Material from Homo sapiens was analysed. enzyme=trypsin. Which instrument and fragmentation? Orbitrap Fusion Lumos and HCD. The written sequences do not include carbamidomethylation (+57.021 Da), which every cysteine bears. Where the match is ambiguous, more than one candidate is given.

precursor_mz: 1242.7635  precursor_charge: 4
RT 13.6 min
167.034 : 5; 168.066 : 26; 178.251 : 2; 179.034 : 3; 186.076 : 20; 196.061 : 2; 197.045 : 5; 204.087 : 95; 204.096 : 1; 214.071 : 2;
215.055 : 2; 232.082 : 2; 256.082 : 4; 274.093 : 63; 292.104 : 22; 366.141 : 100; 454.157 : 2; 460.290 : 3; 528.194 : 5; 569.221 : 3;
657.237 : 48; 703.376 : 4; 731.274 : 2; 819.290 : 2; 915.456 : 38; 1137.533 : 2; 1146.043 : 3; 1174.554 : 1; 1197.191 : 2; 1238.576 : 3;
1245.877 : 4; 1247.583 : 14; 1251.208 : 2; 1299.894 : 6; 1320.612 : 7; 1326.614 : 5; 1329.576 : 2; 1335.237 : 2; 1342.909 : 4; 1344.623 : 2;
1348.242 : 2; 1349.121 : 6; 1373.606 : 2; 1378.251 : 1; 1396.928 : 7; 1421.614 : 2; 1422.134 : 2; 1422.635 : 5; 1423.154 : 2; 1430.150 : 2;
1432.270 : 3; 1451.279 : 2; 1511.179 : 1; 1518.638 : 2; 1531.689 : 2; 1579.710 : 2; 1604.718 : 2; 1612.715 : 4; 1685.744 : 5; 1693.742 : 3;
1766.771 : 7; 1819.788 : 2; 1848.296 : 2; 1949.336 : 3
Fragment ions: nothing assigned
Shortlist: unidentified
Neutral mass: 4967.025 Da